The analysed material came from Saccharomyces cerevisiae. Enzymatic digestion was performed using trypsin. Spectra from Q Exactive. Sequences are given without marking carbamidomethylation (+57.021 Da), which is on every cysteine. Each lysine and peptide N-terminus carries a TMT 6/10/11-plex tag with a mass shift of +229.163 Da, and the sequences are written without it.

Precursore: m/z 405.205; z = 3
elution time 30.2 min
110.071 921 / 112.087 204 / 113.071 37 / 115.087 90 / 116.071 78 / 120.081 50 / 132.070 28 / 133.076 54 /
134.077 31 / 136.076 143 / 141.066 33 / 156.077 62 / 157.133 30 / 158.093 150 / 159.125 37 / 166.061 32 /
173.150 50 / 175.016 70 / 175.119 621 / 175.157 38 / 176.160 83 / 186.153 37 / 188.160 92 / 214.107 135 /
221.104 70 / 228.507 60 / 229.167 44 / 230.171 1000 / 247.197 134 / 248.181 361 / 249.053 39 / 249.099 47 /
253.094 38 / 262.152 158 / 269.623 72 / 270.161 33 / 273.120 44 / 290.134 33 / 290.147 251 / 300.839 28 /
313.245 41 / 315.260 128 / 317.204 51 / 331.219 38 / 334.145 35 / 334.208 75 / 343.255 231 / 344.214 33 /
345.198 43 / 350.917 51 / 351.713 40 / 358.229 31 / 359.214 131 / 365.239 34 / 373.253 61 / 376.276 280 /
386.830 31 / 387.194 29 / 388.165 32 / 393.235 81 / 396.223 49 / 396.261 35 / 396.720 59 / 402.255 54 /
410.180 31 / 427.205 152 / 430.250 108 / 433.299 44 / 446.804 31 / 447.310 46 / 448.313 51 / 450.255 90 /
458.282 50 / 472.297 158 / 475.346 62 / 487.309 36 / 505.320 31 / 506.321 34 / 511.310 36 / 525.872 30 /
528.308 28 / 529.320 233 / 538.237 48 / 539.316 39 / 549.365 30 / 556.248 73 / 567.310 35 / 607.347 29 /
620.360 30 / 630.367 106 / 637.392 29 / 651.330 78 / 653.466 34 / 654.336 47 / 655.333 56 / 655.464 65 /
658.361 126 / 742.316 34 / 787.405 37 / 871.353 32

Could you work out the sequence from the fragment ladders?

For precursor m/z 405.205 and charge 3+: neutral mass 1212.593 Da.

y ions read from the C-terminal end; the starting point is water plus a proton (19.018):
y1 175.119: +156.101 = R
y2 290.147: +115.028 = D
y3 427.205: +137.058 = H
y4 556.248: +129.043 = E
y ion 742.316: +186.068 = a gap that could be W, or A + D, or E + G
y ion 871.353: +129.037 = E
Gap between the last y ion and the whole peptide (MH+): 342.25 = L/I with the terminal +229.16

Reading the b ions from the N-terminus, with a proton (1.007) as the start:
b1 343.255: +342.248 = L/I with the terminal +229.16
b2 472.297: +129.042 = E
b3 529.320: +57.023 = G
b4 658.361: +129.041 = E
b5 787.405: +129.044 = E
From: last b ion; to: whole peptide (MH+ - H2O); difference: 408.18 = unidentified residues

The peptide in the match is IEGEEHDR, at 1212.594 Da by calculation. Telling L from I takes more than these masses.

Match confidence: firm
Explained peaks: imm. H = 110.071; imm. R-NH3 = 112.087; y1-NH3 = 158.093; y1 = 175.119; y3++ = 214.107; whole tag = 230.171; y4-H2O++ = 269.623; y2-NH3 = 273.120; y2 = 290.147; a1 = 315.260; y5-H2O++ = 334.145; b1 = 343.255; y3-NH3 = 410.180; y3 = 427.205; b2 = 472.297; b3-H2O = 511.310; b3 = 529.320; y4-H2O = 538.237; y4 = 556.248; a4 = 630.367; b4 = 658.361; y6 = 742.316; b5 = 787.405; y7 = 871.353